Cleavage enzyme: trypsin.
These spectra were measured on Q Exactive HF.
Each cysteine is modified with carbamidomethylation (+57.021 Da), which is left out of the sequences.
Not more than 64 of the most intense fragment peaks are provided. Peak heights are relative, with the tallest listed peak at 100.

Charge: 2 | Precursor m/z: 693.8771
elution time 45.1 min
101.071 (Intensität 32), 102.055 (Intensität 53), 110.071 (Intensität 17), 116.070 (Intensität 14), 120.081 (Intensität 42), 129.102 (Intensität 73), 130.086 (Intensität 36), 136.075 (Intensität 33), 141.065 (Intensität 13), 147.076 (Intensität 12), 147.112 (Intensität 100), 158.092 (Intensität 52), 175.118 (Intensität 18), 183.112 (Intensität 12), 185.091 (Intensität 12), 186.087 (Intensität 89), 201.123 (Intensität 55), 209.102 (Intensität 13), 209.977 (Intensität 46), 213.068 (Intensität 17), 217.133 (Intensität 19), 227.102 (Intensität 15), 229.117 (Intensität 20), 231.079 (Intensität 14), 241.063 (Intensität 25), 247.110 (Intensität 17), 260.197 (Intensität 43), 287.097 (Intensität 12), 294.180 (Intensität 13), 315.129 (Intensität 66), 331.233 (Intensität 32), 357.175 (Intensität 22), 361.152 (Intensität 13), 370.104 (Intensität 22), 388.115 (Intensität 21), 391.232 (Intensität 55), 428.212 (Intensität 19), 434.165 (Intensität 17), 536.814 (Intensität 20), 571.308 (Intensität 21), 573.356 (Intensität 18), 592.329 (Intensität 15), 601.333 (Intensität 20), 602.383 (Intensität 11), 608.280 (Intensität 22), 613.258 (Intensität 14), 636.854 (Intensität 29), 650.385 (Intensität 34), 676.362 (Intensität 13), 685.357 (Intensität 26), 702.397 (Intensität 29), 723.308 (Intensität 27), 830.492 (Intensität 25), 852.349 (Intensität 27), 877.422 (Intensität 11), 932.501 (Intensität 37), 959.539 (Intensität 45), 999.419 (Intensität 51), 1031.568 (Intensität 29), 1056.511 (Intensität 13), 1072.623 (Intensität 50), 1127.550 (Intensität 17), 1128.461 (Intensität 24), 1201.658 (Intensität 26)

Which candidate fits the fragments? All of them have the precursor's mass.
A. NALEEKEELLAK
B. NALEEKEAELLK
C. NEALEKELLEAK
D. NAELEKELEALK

It's D: NAELEKELEALK. Tally of matched b and y ions: 13 for A, 13 for B, 11 for C and 18 for D.

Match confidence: firm
Labelled peaks: [(102.055, "imm(E)"), (129.102, "y1-H2O"), (130.086, "y1-NH3"), (147.112, "y1"), (158.092, "a2"), (186.087, "b2"), (260.197, "y2"), (315.129, "b3"), (331.233, "y3"), (428.212, "b4"), (536.814, "y9(2+)"), (573.356, "y5"), (592.329, "y10-H2O(2+)"), (601.333, "y10(2+)"), (636.854, "y11(2+)"), (685.357, "b6"), (702.397, "y6"), (830.492, "y7"), (959.539, "y8"), (1056.511, "b9"), (1072.623, "y9"), (1127.550, "b10"), (1201.658, "y10")]